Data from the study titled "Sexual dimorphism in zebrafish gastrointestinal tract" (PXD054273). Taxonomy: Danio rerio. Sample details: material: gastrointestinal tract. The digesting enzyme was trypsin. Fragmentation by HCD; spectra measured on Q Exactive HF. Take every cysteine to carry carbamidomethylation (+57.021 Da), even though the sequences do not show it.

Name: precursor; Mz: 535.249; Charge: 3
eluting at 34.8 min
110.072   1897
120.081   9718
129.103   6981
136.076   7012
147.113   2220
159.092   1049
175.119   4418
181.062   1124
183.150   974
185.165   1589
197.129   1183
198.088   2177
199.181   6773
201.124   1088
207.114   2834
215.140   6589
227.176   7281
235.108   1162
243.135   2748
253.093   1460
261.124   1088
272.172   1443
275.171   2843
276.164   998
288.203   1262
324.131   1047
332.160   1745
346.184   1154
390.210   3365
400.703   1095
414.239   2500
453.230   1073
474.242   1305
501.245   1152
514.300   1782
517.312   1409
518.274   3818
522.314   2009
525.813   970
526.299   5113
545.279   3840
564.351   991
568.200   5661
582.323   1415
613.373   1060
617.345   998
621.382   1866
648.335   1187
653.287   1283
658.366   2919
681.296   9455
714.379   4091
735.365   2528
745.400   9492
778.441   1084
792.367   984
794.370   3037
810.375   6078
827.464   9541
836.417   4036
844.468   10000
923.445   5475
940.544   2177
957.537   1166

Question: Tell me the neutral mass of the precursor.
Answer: The m/z less the proton mass (1.00728), all multiplied by 3, is 1602.725 Da.

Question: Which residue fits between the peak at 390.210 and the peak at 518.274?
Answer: The distance between the peaks is 128.064, which fits the residue mass of glutamine (Q), 128.059.

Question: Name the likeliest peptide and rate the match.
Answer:
- DHAEDLLEYQNTR [near certain, 99%]

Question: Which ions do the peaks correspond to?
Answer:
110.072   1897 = immonium H
120.081   9718 = unassigned
129.103   6981 = unassigned
136.076   7012 = immonium Y
147.113   2220 = unassigned
159.092   1049 = unassigned
175.119   4418 = y1+
181.062   1124 = unassigned
183.150   974 = unassigned
185.165   1589 = unassigned
197.129   1183 = unassigned
198.088   2177 = unassigned
199.181   6773 = unassigned
201.124   1088 = unassigned
207.114   2834 = unassigned
215.140   6589 = unassigned
227.176   7281 = unassigned
235.108   1162 = unassigned
243.135   2748 = unassigned
253.093   1460 = b2+
261.124   1088 = unassigned
272.172   1443 = unassigned
275.171   2843 = unassigned
276.164   998 = y2+
288.203   1262 = unassigned
324.131   1047 = b3+
332.160   1745 = unassigned
346.184   1154 = unassigned
390.210   3365 = y3+
400.703   1095 = unassigned
414.239   2500 = unassigned
453.230   1073 = y7-H2O++
474.242   1305 = unassigned
501.245   1152 = y4-NH3+
514.300   1782 = unassigned
517.312   1409 = unassigned
518.274   3818 = y4+
522.314   2009 = unassigned
525.813   970 = unassigned
526.299   5113 = unassigned
545.279   3840 = unassigned
564.351   991 = unassigned
568.200   5661 = b5+
582.323   1415 = unassigned
613.373   1060 = unassigned
617.345   998 = unassigned
621.382   1866 = unassigned
648.335   1187 = unassigned
653.287   1283 = unassigned
658.366   2919 = unassigned
681.296   9455 = unassigned
714.379   4091 = unassigned
735.365   2528 = unassigned
745.400   9492 = unassigned
778.441   1084 = unassigned
792.367   984 = y6-H2O+
794.370   3037 = b7+
810.375   6078 = y6+
827.464   9541 = unassigned
836.417   4036 = unassigned
844.468   10000 = unassigned
923.445   5475 = unassigned
940.544   2177 = unassigned
957.537   1166 = unassigned
Further peaks fit a co-eluting peptide: LLVSLAQGNR (2+), giving b2+ 227.176, y3+ 346.184, y4+ 474.242, y5+ 545.279, y6+ 658.366, y7+ 745.400, y8+ 844.468